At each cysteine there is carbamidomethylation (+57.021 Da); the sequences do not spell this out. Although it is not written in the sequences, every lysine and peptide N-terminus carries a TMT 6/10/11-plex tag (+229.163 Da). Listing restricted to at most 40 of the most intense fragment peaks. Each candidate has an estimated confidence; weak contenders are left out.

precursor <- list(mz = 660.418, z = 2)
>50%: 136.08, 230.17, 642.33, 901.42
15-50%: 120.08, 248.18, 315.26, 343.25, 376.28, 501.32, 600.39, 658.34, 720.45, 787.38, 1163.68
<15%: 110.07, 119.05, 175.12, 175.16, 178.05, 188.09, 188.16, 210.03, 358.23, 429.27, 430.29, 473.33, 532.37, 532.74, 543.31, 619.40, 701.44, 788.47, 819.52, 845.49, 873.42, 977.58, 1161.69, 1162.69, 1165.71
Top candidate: ISAVTSGVK
ID confidence: tentative
Next best: LSAVTSGVK, tentative
The I/L forms fit the peaks equally well.
Assigned peaks (best match):
376.28 y(1)
532.37 y(3)
619.40 y(4)
720.45 y(5)
819.52 y(6)
977.58 y(8)
343.25 b(1)
430.29 b(2)
501.32 b(3)
600.39 b(4)
701.44 b(5)
788.47 b(6)
845.49 b(7)
315.26 a(1)
473.33 a(3)
230.17 tag ion

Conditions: The peptides result from digestion with trypsin.